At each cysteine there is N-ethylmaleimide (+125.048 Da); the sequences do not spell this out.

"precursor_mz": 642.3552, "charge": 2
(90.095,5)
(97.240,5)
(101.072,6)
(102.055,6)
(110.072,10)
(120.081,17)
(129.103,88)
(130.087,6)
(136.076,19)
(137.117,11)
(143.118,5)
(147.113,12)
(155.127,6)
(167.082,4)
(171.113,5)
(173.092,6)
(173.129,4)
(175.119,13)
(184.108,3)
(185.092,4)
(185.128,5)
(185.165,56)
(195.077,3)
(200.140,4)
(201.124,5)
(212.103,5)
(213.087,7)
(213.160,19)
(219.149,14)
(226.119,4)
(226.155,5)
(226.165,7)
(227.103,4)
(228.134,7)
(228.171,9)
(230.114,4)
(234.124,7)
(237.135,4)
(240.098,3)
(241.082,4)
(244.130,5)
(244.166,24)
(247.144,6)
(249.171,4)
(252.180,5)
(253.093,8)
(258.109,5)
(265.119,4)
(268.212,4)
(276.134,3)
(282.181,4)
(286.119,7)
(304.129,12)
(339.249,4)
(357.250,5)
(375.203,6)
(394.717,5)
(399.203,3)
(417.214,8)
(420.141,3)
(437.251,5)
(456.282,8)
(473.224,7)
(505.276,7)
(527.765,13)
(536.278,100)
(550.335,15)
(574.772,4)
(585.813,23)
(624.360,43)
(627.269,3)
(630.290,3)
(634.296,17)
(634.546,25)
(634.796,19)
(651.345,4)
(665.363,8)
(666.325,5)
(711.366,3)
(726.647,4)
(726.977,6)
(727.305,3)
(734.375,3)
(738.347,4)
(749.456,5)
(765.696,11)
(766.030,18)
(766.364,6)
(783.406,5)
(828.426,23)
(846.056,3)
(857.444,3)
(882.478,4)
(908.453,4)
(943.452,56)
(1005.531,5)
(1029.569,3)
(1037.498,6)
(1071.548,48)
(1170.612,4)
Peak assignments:
- y8^2+, 536.28
- a2, 185.17
- y7, 943.45
- y8, 1071.55
- y6, 828.43
- y9^2+, 585.81
- Y immonium, 136.08
- b2, 213.16
- y4, 550.34
- y1, 175.12
- y8-17^2+, 527.77
- y5, 665.36
- b4, 456.28
- y3, 437.25
- y9, 1170.61
- b6, 734.38
Leading candidate: IVKDYDLYVR
Estimated confidence: 99%
Modifications: none
Precursor mass error: +2.9 ppm
Matched intensity: 39%
Backbone bonds with an ion: 8 of 9
Protein: choline-phosphate cytidylyltransferase (Pcyt1, Q7K4C7)
Protein positions: 338-347
Protein's organism: Drosophila melanogaster
Precursor neutral mass: 1282.696 Da
Residues whose order the peaks leave open: Y8-V9

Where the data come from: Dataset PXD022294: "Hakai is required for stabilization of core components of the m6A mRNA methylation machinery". Derived from Drosophila melanogaster. Sample details: strain: S2R+; material: cells; silac mix: Hakai knockdown (heavy) vs lacZ control knockdown (light), forward. Digested with trypsin. Fragmentation was carried out by HCD, with Q Exactive Plus as the instrument.